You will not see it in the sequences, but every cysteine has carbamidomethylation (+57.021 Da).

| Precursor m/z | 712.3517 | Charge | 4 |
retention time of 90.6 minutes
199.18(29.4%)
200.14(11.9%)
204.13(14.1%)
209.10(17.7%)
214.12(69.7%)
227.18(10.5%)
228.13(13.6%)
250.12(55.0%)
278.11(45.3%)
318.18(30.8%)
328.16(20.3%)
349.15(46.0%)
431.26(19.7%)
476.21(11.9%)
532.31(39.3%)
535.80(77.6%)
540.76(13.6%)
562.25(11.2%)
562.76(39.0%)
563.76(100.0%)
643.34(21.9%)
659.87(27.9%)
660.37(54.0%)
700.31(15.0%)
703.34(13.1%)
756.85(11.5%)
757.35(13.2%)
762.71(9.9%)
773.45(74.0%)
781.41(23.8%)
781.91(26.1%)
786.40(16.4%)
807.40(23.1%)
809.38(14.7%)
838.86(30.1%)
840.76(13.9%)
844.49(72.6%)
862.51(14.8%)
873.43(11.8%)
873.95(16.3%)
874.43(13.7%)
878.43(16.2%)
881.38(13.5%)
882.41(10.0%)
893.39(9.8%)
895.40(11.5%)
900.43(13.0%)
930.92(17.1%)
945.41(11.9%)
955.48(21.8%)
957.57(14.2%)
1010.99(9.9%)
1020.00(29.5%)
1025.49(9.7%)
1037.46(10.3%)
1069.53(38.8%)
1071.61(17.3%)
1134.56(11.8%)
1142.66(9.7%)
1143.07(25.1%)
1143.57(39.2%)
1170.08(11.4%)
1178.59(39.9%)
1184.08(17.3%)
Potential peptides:
- NVNYAFVEYHQSHDANIALQTLNGK (prob. 0.99)
Modifications: none
Molecular formula: C126H188N36O40
Precursor error: -0.2 ppm
Cleavages seen: 18 of 24
Source protein: Nuclear and cytoplasmic polyadenylated RNA-binding protein PUB1 (PUB1, P32588)
Taxon: Saccharomyces cerevisiae
Order not fixed by the main ion series: N1-V2, H10-D14, G24-K25
Peak labels:
199.18(29.4%) (none)
200.14(11.9%) (int. NI-CO)
204.13(14.1%) (y(2)+)
209.10(17.7%) (none)
214.12(69.7%) (b(2)+)
227.18(10.5%) (none)
228.13(13.6%) (int. NI)
250.12(55.0%) (int. NY-CO)
278.11(45.3%) (int. NY)
318.18(30.8%) (y(3)+)
328.16(20.3%) (b(3)+)
349.15(46.0%) (int. NYA)
431.26(19.7%) (y(4)+)
476.21(11.9%) (none)
532.31(39.3%) (y(5)+)
535.80(77.6%) (none)
540.76(13.6%) (none)
562.25(11.2%) (b(5)+)
562.76(39.0%) (none)
563.76(100.0%) (none)
643.34(21.9%) (y(6)-NH3+)
659.87(27.9%) (none)
660.37(54.0%) (y(6)+)
700.31(15.0%) (none)
703.34(13.1%) (none)
756.85(11.5%) (none)
757.35(13.2%) (none)
762.71(9.9%) (none)
773.45(74.0%) (y(7)+)
781.41(23.8%) (none)
781.91(26.1%) (none)
786.40(16.4%) (none)
807.40(23.1%) (none)
809.38(14.7%) (none)
838.86(30.1%) (none)
840.76(13.9%) (none)
844.49(72.6%) (y(8)+)
862.51(14.8%) (none)
873.43(11.8%) (none)
873.95(16.3%) (y(16)++)
874.43(13.7%) (none)
878.43(16.2%) (y(23)+++)
881.38(13.5%) (none)
882.41(10.0%) (none)
893.39(9.8%) (none)
895.40(11.5%) (none)
900.43(13.0%) (none)
930.92(17.1%) (none)
945.41(11.9%) (b(16)++)
955.48(21.8%) (y(17)++)
957.57(14.2%) (y(9)+)
1010.99(9.9%) (y(18)-H2O++)
1020.00(29.5%) (y(18)++)
1025.49(9.7%) (none)
1037.46(10.3%) (b(18)++)
1069.53(38.8%) (y(19)++)
1071.61(17.3%) (y(10)+)
1134.56(11.8%) (y(20)-NH3++)
1142.66(9.7%) (y(11)+)
1143.07(25.1%) (y(20)++)
1143.57(39.2%) (y(20)++ iso1)
1170.08(11.4%) (y(21)-NH3++)
1178.59(39.9%) (y(21)++)
1184.08(17.3%) (none)

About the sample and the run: The biological source of the sample is Saccharomyces cerevisiae. Sample details: treatment: anti-FLAG pull-down (bait Xrn1-FLAG); extract: SDS-PAGE in-gel tryptic digest. Proteolytic enzyme: trypsin. Data were collected with HCD fragmentation on Q Exactive.